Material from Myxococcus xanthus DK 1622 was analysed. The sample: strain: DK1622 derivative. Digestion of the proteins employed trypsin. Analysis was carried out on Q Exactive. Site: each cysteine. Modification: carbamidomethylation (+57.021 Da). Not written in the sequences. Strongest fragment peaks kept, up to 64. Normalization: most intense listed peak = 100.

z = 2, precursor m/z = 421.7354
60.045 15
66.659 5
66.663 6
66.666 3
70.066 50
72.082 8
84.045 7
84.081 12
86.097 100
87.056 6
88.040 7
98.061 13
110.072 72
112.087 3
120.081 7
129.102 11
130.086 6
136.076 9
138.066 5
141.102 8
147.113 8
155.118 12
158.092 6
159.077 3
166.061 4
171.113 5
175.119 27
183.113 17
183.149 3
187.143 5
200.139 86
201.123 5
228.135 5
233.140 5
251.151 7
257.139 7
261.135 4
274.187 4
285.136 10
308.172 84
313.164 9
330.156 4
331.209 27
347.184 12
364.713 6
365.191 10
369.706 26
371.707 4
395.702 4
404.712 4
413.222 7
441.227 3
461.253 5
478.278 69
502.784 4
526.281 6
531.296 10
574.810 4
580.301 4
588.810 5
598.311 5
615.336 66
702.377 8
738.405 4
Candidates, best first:
1. NIHFGVR - confident
Modified residues: none | Calculated monoisotopic mass: 841.4559 Da | Precursor mass error: +0.4 ppm | Share of listed intensity explained: 67% | Cleavages seen: 6 of 6 | Protein: Transketolase (tkt, Q1CVV7) | Residues: 420-426 | Organism: Myxococcus xanthus | Order not fixed by the main ion series: none
Fragment matches:
60.045 15 n/a
66.659 5 n/a
66.663 6 n/a
66.666 3 n/a
70.066 50 n/a
72.082 8 Imm-V
84.045 7 n/a
84.081 12 n/a
86.097 100 Imm-L/I
87.056 6 a1
88.040 7 n/a
98.061 13 n/a
110.072 72 Imm-H
112.087 3 Imm-R-NH3
120.081 7 Imm-F
129.102 11 n/a
130.086 6 n/a
136.076 9 n/a
138.066 5 n/a
141.102 8 n/a
147.113 8 n/a
155.118 12 n/a
158.092 6 y1-NH3
159.077 3 n/a
166.061 4 n/a
171.113 5 n/a
175.119 27 y1
183.113 17 n/a
183.149 3 n/a
187.143 5 n/a
200.139 86 a2
201.123 5 n/a
228.135 5 b2
233.140 5 n/a
251.151 7 internal-IH
257.139 7 internal-HF-CO
261.135 4 n/a
274.187 4 y2
285.136 10 internal-HF
308.172 84 y5 2+
313.164 9 n/a
330.156 4 n/a
331.209 27 y3
347.184 12 b3-H2O
364.713 6 y6 2+
365.191 10 b3
369.706 26 n/a
371.707 4 n/a
395.702 4 n/a
404.712 4 n/a
413.222 7 prec-NH3 2+
441.227 3 internal-HFGV
461.253 5 y4-NH3
478.278 69 y4
502.784 4 n/a
526.281 6 n/a
531.296 10 n/a
574.810 4 n/a
580.301 4 n/a
588.810 5 n/a
598.311 5 y5-NH3
615.336 66 y5
702.377 8 n/a
738.405 4 n/a